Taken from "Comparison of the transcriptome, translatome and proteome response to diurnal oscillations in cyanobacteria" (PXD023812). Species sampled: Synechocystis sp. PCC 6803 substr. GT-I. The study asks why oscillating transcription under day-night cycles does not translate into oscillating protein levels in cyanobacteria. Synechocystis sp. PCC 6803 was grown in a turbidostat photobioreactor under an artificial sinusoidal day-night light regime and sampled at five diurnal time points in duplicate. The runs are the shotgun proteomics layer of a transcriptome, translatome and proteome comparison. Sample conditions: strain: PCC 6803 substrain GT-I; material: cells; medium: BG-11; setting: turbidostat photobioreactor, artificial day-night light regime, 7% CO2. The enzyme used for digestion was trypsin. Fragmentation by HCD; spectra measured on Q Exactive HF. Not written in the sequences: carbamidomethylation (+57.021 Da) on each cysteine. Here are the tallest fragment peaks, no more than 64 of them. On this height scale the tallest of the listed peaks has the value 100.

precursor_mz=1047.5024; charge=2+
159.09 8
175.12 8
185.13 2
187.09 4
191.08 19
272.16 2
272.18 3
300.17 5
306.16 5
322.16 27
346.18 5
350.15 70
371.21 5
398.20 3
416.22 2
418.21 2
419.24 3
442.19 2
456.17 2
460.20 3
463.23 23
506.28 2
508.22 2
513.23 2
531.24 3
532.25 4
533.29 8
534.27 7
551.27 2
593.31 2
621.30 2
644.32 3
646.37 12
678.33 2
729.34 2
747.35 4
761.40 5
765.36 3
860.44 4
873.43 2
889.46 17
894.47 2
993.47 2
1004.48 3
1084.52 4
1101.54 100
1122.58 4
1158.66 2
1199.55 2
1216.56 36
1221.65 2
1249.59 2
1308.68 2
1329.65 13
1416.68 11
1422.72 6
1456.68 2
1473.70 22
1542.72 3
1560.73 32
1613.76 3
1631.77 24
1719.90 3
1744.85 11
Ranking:
1. YWLASGSIDPDQDINLMR [high]
Calculated mass: 2092.9888 Da | Backbone bonds with an ion: 16 of 17 | Protein match: Nitrate import ATP-binding protein NrtC (nrtC, P73450) | Measured neutral mass: 2092.990 Da | Stretches of unproven order: Y1-W2
Annotation:
m/z 1101.54: y9
m/z 350.15: b2
m/z 1216.56: y10
m/z 1560.73: y14
m/z 322.16: a2
m/z 1631.77: y15
m/z 463.23: b3
m/z 1473.70: y13
m/z 889.46: y7
m/z 1329.65: y11
m/z 646.37: y5
m/z 1744.85: y16
m/z 1416.68: y12
m/z 533.29: y4
m/z 159.09: immonium W
m/z 175.12: y1
m/z 534.27: b4
m/z 761.40: y6
m/z 371.21: int(WLA)
m/z 300.17: int(WL)
m/z 306.16: y2
m/z 860.44: b8-H2O
m/z 1084.52: y9-NH3
m/z 747.35: b7-H2O
m/z 1542.72: y14-H2O
m/z 272.18: int(WL-CO)
m/z 765.36: b7
m/z 1613.76: y15-H2O
m/z 419.24: y3
m/z 1004.48: y8
m/z 551.27: y9++
m/z 678.33: b6
m/z 993.47: b9
m/z 621.30: b5
m/z 593.31: a5
m/z 185.13: int(LA)
m/z 1199.55: y10-NH3
m/z 456.17: int(DPDQ)
m/z 506.28: a4
m/z 272.16: int(LAS)
m/z 1456.68: y13-NH3